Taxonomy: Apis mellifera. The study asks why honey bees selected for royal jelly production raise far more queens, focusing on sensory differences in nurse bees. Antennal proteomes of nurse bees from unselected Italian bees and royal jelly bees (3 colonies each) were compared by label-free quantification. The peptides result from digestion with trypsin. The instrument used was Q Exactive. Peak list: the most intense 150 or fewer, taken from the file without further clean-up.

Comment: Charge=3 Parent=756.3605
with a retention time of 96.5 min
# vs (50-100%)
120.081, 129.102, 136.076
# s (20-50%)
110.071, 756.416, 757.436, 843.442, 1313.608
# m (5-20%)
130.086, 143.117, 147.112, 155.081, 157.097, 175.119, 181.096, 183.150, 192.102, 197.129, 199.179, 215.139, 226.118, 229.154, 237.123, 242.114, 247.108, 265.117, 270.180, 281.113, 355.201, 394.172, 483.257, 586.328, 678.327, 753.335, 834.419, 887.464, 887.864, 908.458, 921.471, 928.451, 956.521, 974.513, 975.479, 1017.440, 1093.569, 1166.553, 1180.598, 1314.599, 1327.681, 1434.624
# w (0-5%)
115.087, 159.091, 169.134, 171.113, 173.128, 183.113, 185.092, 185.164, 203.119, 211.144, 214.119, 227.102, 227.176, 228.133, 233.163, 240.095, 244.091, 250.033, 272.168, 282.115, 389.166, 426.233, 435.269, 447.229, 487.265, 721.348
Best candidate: YTFATHIPGVYTYC[Carbamidomethyl]FGNQK 0.90
PTMs: carbamidomethylation on C14
Precursor error: +3.5 ppm
Share of listed intensity explained: 40%
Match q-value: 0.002
From protein: Transmembrane emp24 domain-containing protein (552602, A0A7M7GTG7)
Protein positions: 79-97
Precursor neutral mass: 2266.060 Da
Assigned peaks: 110.071 is H immonium | 120.081 is F immonium | 129.102 is y1-H2O+ | 130.086 is y1-NH3+ | 136.076 is Y immonium | 147.112 is y1+ | 237.123 is a2+ | 247.108 is b2-H2O+ | 265.117 is b2+ | 394.172 is b3-H2O+ | 753.335 is y6+ | 834.419 is b7+ | 928.451 is y16++ | 1017.440 is y8+